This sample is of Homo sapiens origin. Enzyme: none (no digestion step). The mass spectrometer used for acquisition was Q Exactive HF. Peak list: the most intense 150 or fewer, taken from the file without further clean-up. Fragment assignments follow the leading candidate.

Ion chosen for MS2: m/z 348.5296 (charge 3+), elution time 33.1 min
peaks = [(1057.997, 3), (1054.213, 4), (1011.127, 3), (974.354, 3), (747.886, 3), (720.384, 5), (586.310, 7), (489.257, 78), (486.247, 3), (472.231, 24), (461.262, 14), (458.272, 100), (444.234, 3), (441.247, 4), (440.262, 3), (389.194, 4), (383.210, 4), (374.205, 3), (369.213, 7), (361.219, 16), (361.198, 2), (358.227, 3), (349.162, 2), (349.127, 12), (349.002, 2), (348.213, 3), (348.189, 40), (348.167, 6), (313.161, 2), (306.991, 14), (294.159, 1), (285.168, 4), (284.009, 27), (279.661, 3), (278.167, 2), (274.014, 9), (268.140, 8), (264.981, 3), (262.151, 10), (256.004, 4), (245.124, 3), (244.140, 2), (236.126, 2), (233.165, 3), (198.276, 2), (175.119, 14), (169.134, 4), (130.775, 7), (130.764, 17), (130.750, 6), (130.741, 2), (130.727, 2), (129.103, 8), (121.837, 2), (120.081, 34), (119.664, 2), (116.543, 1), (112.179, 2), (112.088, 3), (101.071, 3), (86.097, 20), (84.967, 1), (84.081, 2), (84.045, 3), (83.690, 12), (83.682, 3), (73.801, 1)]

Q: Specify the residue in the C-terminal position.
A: R, arginine.

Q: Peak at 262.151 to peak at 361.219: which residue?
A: The spacing comes out at 99.068. That corresponds to valine (V), residue mass 99.068.

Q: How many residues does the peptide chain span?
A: Peptide length = 9 residues.

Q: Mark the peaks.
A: Q-NH3 immonium at 84.045 | a1 at 101.071 | R-NH3 immonium at 112.088 | F immonium at 120.081 | y1 at 175.119 | b4-H2O²⁺ at 236.126 | y2-H2O at 244.140 | y2-NH3 at 245.124 | y2 at 262.151 | b2-NH3 at 268.140 | y5²⁺ at 278.167 | b2 at 285.168 | internal RFG at 361.198 | y3 at 361.219 | b7-NH3²⁺ at 383.210 | y4-H2O at 440.262 | y4-NH3 at 441.247 | y4 at 458.272 | a4 at 461.262 | b4-NH3 at 472.231 | b4 at 489.257 | b5 at 586.310

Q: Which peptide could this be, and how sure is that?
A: QRFGPPVSR
Probability: 0.99
Other candidates: none found

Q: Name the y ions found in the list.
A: y1, y2, y3, y4 and y5.

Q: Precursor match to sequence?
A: The calculated m/z is 348.5297, so the error is -0.2 ppm.

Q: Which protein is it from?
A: EKC/KEOPS complex subunit LAGE3 (LAGE3, Q14657), residues 135 to 143.